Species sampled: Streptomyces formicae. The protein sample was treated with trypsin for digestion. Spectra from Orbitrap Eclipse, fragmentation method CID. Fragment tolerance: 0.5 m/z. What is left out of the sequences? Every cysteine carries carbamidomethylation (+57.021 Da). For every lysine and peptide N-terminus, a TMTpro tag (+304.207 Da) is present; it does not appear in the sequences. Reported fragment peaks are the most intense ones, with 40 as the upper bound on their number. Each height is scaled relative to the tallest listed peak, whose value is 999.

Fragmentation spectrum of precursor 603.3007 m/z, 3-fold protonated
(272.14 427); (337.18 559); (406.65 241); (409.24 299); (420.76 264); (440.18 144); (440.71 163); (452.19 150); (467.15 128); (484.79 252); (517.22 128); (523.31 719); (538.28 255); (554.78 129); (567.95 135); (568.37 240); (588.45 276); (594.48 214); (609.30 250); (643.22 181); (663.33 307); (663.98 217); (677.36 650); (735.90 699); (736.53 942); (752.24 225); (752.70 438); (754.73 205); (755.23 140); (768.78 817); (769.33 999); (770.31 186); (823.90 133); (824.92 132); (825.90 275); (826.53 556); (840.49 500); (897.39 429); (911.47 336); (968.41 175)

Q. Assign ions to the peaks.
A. 272.14: y2; 409.24: y3; 420.76: b5^2; 440.18: y7-H2O^2; 452.19: b1; 484.79: y8^2; 523.31: b2; 538.28: y4; 609.30: y5; 643.22: y11^2; 677.36: b4; 768.78: b11^2; 769.33: y6; 770.31: y6 isotope; 840.49: b5; 897.39: y7; 911.47: b6; 968.41: y8

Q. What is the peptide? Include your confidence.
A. FAPGYAQCAEHPR - secure